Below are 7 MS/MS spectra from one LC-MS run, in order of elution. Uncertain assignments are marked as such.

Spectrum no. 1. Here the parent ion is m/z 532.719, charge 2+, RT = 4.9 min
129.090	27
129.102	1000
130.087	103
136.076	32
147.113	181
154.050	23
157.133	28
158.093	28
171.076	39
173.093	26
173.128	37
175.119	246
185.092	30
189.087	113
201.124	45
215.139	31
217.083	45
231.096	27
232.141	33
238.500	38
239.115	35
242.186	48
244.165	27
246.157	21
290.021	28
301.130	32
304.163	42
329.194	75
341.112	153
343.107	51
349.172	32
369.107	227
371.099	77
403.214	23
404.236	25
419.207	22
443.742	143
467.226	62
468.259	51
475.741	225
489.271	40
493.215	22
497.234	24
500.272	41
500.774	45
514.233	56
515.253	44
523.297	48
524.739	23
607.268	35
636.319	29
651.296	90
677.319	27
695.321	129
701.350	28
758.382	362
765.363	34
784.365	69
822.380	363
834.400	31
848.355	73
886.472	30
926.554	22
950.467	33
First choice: SEDEM(ox)QPGR (90%)
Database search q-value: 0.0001
Peak annotations:
| m/z | ion |
|---|---|
| 158.09 | y1-NH3 |
| 175.12 | y1 |
| 189.09 | a2 |
| 217.08 | b2 |
| 232.14 | y2 |
| 329.19 | y3 |
| 784.37 | y7-CH4SO |
| 848.36 | y7 |

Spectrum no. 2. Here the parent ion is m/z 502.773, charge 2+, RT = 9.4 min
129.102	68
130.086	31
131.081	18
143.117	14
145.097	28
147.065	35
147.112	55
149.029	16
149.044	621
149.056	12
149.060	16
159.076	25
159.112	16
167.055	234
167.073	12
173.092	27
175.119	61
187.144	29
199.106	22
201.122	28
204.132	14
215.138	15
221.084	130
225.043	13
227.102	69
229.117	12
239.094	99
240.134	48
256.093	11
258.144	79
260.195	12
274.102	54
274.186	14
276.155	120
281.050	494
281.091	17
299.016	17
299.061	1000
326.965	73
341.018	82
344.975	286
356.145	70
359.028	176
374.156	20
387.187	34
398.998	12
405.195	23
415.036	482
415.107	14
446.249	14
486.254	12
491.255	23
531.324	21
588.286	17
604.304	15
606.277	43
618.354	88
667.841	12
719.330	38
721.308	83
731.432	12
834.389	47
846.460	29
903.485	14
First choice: TGDISEVKR (90%)
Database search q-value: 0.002
Peak annotations:
| m/z | ion |
|---|---|
| 131.08 | a2 |
| 159.08 | b2 |
| 175.12 | y1 |
| 256.09 | b3-H2O |
| 274.10 | b3 |
| 387.19 | b4 |
| 531.32 | y4 |
| 618.35 | y5 |
| 731.43 | y6 |
| 846.46 | y7 |
| 903.49 | y8 |

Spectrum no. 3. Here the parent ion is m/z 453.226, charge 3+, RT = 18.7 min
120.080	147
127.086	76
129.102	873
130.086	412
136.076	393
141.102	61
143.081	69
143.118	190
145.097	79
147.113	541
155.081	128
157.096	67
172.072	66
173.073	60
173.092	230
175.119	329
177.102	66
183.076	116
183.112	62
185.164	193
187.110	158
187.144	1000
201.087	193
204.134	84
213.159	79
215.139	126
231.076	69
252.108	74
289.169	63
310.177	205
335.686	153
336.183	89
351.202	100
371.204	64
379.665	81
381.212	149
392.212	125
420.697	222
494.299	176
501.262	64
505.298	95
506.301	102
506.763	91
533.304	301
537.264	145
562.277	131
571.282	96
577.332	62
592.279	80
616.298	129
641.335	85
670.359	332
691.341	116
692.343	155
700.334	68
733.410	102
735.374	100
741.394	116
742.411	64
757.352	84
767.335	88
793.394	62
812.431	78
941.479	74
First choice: KTAAEDTM(ox)LAYK (50%); alternatively KTAAEDTM(ox)IAYK (50%)
Leucine and isoleucine cannot be told apart here.
Peak annotations for the leading candidate:
| m/z | ion |
|---|---|
| 129.10 | y1-H2O |
| 130.09 | y1-NH3 |
| 136.08 | imm. Y |
| 147.11 | y1 |
| 310.18 | y2 |
| 381.21 | y3 |
| 420.70 | y7-NH3(2+) |
| 494.30 | y4 |
| 501.26 | b5 |
| 577.33 | y5-CH4SO |
| 616.30 | b6 |
| 641.34 | y5 |

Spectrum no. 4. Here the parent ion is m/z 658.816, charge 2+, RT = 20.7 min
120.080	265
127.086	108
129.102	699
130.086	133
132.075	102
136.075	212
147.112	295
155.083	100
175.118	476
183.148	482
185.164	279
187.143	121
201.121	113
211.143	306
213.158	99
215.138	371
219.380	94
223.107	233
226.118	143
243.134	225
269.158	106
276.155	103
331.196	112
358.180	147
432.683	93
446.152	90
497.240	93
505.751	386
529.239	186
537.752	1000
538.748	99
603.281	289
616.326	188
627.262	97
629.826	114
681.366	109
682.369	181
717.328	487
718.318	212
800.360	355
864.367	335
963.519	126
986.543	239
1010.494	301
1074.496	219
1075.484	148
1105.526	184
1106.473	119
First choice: LEPLM(ox)NGGGQER (90%)
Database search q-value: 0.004
Peak annotations:
| m/z | ion |
|---|---|
| 175.12 | y1 |
| 215.14 | a2 |
| 243.13 | b2 |
| 358.18 | int PLM(ox) |
| 432.68 | y8(2+) |
| 505.75 | y10-CH4SO(2+) |
| 529.24 | y5-NH3 |
| 537.75 | y10(2+) |
| 603.28 | y6 |
| 717.33 | y7 |
| 800.36 | y8-CH4SO |
| 864.37 | y8 |
| 1010.49 | y10-CH4SO |
| 1074.50 | y10 |

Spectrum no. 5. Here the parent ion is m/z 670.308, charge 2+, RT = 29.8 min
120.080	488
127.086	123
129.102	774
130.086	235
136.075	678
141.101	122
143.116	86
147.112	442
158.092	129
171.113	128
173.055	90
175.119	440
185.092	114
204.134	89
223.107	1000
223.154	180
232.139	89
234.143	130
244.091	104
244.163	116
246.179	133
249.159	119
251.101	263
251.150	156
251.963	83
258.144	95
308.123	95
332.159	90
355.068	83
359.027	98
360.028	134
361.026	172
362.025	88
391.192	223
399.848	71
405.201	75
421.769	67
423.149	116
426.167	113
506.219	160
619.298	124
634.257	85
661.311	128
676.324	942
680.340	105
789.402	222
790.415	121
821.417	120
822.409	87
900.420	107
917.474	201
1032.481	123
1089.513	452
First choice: SYGDQIGIDSER (99%)
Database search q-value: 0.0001
Peak annotations:
| m/z | ion |
|---|---|
| 136.08 | imm. Y |
| 143.12 | int IG-CO |
| 158.09 | y1-NH3 |
| 171.11 | int IG |
| 173.06 | int GD |
| 175.12 | y1 |
| 223.11 | a2 |
| 244.09 | int DQ |
| 251.10 | b2 |
| 308.12 | b3 |
| 391.19 | y3 |
| 423.15 | b4 |
| 506.22 | y4 |
| 619.30 | y5 |
| 661.31 | parent-H2O(2+) |
| 676.32 | y6 |
| 789.40 | y7 |
| 917.47 | y8 |
| 1032.48 | y9 |
| 1089.51 | y10 |

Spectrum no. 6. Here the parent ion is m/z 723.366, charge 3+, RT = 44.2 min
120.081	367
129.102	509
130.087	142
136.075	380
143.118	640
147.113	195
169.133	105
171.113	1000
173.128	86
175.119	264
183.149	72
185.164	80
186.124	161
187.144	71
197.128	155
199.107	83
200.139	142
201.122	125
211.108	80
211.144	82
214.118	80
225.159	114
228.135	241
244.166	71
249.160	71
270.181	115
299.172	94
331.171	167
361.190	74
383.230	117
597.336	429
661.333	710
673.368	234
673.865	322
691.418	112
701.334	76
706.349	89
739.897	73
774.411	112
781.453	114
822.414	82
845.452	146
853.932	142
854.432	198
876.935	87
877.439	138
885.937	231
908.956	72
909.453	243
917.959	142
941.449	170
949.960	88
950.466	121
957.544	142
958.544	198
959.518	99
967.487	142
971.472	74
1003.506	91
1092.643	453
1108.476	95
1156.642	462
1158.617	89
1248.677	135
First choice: VAVQM(ox)NDTHPTLAIPELM(ox)R (99%)
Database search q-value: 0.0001
Peak annotations:
| m/z | ion |
|---|---|
| 143.12 | a2 |
| 171.11 | b2 |
| 175.12 | y1 |
| 270.18 | b3 |
| 299.17 | y5-CH4SO(2+) |
| 331.17 | y5(2+) |
| 383.23 | int PTLA |
| 597.34 | y5-CH4SO |
| 661.33 | y5 |
| 774.41 | y6 |
| 781.45 | y7-CH4SO |
| 845.45 | y7 |
| 853.93 | y15-CH4SO(2+) |
| 854.43 | y15-CH4SO(2+) 13C |
| 876.94 | y15-H2O(2+) |
| 877.44 | y15-H2O(2+) 13C |
| 885.94 | y15(2+) |
| 917.96 | y16-CH4SO(2+) |
| 941.45 | y16-NH3(2+) |
| 949.96 | y16(2+) |
| 950.47 | y16(2+) 13C |
| 958.54 | y8 |
| 1092.64 | y10-CH4SO |
| 1156.64 | y10 |

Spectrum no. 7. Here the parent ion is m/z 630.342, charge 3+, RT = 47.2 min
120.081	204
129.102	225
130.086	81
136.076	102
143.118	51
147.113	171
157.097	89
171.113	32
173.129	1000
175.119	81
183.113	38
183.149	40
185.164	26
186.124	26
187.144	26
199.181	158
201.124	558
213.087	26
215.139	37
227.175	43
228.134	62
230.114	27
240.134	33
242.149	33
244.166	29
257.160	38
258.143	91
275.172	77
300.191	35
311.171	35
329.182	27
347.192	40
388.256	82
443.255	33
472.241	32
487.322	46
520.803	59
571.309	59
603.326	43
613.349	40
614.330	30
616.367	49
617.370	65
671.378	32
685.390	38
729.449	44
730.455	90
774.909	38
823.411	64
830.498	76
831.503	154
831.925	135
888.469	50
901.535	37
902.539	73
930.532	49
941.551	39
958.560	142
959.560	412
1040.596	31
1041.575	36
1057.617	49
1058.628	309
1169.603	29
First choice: LLNTQDRLEGLAAFAEK (90%)
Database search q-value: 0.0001
Peak annotations:
| m/z | ion |
|---|---|
| 120.08 | imm. F |
| 129.10 | y1-H2O |
| 130.09 | y1-NH3 |
| 147.11 | y1 |
| 199.18 | a2 |
| 227.18 | b2 |
| 258.14 | y2-H2O |
| 329.18 | y3-H2O |
| 347.19 | y3 |
| 774.91 | y14(2+) |
| 823.41 | y15-NH3(2+) |
| 831.93 | y15(2+) |
| 888.47 | y16(2+) |
Apparently also in the isolation window: SIVGATLEVIQK [z=2] - b2 201.12, y2 275.17, b3 300.19, y3 388.26, y4 487.32, y5 616.37, y6 729.45, y7 830.50, y8 901.54, y9 958.56

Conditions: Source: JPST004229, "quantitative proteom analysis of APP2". The sample comes from Arabidopsis thaliana. Proteolysis was carried out with trypsin. Acquired on Orbitrap Exploris 480 with HCD.